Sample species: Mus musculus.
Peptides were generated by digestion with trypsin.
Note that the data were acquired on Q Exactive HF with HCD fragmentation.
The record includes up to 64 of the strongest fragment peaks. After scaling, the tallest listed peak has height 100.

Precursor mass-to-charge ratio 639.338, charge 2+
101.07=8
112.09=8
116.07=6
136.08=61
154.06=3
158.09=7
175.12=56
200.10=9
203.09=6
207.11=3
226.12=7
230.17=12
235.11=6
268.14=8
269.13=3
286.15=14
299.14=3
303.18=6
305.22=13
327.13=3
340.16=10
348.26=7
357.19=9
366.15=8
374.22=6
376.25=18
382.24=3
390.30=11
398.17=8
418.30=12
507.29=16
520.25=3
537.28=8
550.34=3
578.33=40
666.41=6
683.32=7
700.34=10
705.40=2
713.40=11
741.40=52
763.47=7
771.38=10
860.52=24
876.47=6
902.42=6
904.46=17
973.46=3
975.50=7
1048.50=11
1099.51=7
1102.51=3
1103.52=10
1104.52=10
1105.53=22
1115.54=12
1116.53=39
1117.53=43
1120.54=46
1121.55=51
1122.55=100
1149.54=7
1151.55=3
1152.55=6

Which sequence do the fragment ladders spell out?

Precursor m/z 639.338, charge 2+, neutral mass 1276.661 Da.

From the C-terminus, the y series, with water plus one proton (19.018) as its origin:
y1 175.12: +156.10 = R
y2 303.18: +128.06 = Q
y3 374.22: +71.04 = A
y4 537.28: +163.06 = Y
y5 700.34: +163.06 = Y
y6 771.38: +71.04 = A
y7 902.42: +131.04 = M
Remainder from the last y ion to MH+: 375.25 = A with the terminal +304.21

b ladder as read from the N-terminus, with a proton (1.007) as the base:
b1 376.25: +375.24 = A with the terminal +304.21
b2 507.29: +131.04 = M
b3 578.33: +71.04 = A
b4 741.40: +163.07 = Y
b5 904.46: +163.06 = Y
b6 975.50: +71.04 = A
Last b ion to MH+ minus water: 284.16 = a gap (could be Q + R, in either order)

The assignment is [TMTpro]-AMAYYAQR, and calculation gives its mass as 1276.656 Da.

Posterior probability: 99%
Fragment matches: 101.07 Q immonium, 112.09 R-NH3 immonium, 136.08 Y immonium, 158.09 y1-NH3, 175.12 y1, 286.15 y2-NH3, 303.18 y2, 305.22 tag ion, 348.26 a1, 357.19 y3-NH3, 366.15 int MAY, 374.22 y3, 376.25 b1, 398.17 int AYY, 507.29 b2, 520.25 y4-NH3, 537.28 y4, 550.34 a3, 578.33 b3, 683.32 y5-NH3, 700.34 y5, 713.40 a4, 741.40 b4, 771.38 y6, 876.47 a5, 902.42 y7, 904.46 b5, 975.50 b6